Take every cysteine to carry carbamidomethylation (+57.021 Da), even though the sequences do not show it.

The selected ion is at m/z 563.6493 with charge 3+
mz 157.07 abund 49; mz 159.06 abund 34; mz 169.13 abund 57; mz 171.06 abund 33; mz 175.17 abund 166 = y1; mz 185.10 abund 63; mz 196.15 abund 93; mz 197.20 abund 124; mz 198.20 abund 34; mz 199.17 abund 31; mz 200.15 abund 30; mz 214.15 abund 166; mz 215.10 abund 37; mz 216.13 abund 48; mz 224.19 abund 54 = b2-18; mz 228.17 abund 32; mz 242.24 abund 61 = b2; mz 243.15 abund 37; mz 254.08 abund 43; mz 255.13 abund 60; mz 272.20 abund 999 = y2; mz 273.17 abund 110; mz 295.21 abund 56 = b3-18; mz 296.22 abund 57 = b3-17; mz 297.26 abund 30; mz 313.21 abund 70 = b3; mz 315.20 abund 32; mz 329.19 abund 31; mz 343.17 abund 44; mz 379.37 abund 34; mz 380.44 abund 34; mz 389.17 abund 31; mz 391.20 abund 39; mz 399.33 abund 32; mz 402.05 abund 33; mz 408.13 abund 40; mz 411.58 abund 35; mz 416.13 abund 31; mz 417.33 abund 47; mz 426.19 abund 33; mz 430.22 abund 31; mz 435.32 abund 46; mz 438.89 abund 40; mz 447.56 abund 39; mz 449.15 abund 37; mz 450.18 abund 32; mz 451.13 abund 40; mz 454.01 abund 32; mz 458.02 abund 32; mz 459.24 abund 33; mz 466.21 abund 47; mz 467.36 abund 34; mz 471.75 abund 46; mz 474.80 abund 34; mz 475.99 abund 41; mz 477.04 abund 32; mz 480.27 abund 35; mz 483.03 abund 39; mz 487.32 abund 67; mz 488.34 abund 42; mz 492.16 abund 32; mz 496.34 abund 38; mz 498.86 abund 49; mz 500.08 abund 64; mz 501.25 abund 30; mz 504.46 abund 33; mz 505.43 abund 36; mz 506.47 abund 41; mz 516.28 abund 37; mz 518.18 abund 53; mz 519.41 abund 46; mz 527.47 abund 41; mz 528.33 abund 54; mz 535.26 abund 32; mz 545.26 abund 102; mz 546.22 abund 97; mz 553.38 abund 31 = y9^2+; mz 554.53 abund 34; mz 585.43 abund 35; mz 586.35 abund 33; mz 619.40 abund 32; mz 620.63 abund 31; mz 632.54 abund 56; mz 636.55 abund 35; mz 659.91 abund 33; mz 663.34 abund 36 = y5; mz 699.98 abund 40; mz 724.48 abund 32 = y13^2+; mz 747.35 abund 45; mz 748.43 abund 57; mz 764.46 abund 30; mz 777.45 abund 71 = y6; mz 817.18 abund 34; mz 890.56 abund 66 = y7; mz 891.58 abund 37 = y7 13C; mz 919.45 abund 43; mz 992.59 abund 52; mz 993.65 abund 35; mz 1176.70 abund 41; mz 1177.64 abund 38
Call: QIALGTSKLNYLDPR, probability 0.99
Mods: none; Theoretical neutral mass: 1687.9257 Da; Error: +0.2 ppm; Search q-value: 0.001; Neutral mass: 1687.926 Da

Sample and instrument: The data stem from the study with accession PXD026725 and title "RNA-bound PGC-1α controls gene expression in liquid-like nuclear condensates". The specimen is from Mus musculus. Proteins were cut into peptides with trypsin. Expect fragment mass errors of up to 0.5 m/z.